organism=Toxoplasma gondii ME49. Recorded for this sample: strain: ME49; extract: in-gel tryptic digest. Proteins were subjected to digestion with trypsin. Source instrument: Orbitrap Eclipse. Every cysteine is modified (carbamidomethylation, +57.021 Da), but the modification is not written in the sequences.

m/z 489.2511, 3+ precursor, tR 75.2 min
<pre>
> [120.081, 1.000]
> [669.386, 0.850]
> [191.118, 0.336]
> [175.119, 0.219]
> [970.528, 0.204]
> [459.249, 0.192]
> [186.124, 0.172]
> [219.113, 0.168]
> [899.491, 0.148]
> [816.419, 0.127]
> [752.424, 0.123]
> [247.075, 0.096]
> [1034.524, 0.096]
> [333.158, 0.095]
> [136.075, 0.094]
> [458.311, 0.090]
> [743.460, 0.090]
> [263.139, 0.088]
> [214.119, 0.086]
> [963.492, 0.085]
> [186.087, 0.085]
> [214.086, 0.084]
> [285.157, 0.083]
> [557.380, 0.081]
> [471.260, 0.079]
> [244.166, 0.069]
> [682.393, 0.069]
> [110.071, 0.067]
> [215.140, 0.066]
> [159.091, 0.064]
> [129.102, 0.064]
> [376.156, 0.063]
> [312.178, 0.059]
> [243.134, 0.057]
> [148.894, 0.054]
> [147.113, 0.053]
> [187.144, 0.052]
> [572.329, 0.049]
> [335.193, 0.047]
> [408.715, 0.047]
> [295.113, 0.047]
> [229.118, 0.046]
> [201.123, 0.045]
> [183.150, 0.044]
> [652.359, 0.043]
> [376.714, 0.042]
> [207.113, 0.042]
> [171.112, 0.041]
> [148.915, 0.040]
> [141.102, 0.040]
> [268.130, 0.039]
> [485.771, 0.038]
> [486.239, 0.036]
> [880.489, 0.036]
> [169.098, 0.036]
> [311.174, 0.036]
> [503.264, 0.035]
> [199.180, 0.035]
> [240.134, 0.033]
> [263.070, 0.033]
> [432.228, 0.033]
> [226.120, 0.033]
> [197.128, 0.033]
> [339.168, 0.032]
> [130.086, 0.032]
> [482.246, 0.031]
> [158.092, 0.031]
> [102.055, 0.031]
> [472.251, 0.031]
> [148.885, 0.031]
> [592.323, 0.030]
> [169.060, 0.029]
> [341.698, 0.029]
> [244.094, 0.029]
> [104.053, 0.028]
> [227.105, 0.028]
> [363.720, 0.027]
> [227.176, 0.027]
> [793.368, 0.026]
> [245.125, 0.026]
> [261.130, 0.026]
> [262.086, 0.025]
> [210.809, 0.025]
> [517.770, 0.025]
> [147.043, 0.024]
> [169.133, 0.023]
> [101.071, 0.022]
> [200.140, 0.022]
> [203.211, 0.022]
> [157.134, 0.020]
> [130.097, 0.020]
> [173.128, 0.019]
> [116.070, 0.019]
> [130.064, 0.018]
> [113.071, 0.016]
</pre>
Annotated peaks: 175.119 (y1), 312.178 (y2), 459.249 (y3), 572.329 (y4), 669.386 (y5), 335.193 (y5^2+), 816.419 (y6), 408.715 (y6^2+), 963.492 (y7), 482.246 (y7^2+), 1034.524 (y8), 517.770 (y8^2+), 219.113 (b2), 333.158 (b3), 432.228 (b4), 503.264 (b5), 158.092 (y1-NH3), 652.359 (y5-NH3), 752.424 (y6-CH4SO), 376.714 (y6-CH4SO^2+), 899.491 (y7-CH4SO), 970.528 (y8-CH4SO), 485.771 (y8-CH4SO^2+), 486.239 (b5-NH3), 191.118 (a2), 171.112 (int(VA)), 186.087 (int(AN)), 186.124 (int(NV-CO)), 214.119 (int(NV)), 285.157 (int(ANV)), 295.113 (int(FM[Oxidation])), 104.053 (Imm-M), 110.071 (Imm-H), 120.081 (Imm-F)
Assignment: FANVAFM[Oxidation]PLFHR
Match confidence: 0.99
Could also be: nothing close
Modified residues: oxidation on M7
Precursor mass error: -1.5 ppm
Protein: Glucose-6-phosphate 1-dehydrogenase (TGME49_278830, A0A125YW58)
Residues: 571-582
Neutral mass: 1464.731 Da
Order not shown by the fragments: F1-A2